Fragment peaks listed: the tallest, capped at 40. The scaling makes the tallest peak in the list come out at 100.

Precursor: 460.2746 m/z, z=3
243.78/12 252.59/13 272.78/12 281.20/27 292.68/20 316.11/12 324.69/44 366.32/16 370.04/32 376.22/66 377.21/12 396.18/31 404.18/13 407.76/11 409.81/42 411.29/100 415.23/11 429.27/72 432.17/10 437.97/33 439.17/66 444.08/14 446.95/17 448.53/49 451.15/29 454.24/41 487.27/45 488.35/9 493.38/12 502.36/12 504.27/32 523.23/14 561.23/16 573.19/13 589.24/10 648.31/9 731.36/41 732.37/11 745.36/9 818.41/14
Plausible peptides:
1. (tmt)-ASVPFSGQK(tmt) (firm)
Formula: C57[13C]8H105N13[15N]2O17
Monoisotopic mass: 1377.8022 Da
Mass error: -0.2 ppm
Backbone bonds with an ion: 6 of 8
Taxon: Mus musculus
Fragment annotation:
y2^2 252.59
y3^2 281.20
b4^2 292.68
y4^2 324.69
b5^2 366.32
y1 376.22
y1 13C 377.21
b6^2 409.81
b7-18^2 429.27
y6^2 446.95
prec-18^3 454.24
b3 487.27
b3 13C 488.35
b8-18^2 493.38
b8^2 502.36
y2 504.27
y3 561.23
y4 648.31
b5 731.36
b5 13C 732.37
b6 818.41

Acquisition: Taxonomy: Mus musculus. The peptides come from proteins digested with trypsin. Mass spectrometer Orbitrap Fusion Lumos, fragmentation CID. Fragment tolerance: 0.5 m/z.